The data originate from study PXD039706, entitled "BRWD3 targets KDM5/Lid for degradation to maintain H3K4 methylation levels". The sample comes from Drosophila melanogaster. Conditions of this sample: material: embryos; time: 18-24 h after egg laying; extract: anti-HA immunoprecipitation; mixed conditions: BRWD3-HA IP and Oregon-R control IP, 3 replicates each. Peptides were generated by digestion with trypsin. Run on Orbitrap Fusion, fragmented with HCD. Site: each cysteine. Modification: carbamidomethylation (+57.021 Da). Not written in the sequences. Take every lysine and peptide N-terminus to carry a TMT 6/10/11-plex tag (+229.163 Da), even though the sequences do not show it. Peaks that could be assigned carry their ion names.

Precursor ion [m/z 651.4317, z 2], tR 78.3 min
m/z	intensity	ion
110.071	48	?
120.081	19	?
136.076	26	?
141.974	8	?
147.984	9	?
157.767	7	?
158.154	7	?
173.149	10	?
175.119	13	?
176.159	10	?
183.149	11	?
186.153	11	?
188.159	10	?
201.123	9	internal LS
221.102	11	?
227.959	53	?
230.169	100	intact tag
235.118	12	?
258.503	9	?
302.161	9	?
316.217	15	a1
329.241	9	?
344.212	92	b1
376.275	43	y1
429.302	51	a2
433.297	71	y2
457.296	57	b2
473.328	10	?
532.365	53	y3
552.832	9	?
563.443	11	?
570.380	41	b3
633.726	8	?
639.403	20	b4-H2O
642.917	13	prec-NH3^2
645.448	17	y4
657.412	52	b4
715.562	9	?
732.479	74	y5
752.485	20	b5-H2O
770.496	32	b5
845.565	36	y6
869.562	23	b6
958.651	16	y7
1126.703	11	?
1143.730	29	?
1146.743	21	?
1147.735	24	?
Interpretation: NILSIVGK (0.99)
Mods: only the fixed ones | Chemical formula: C54[13C]8H110N12[15N]2O15 | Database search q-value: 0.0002 | Source protein: Intermembrane lipid transfer protein Vps13 (Vps13, A1Z713) | Protein's organism: Drosophila melanogaster | Order not shown by the fragments: none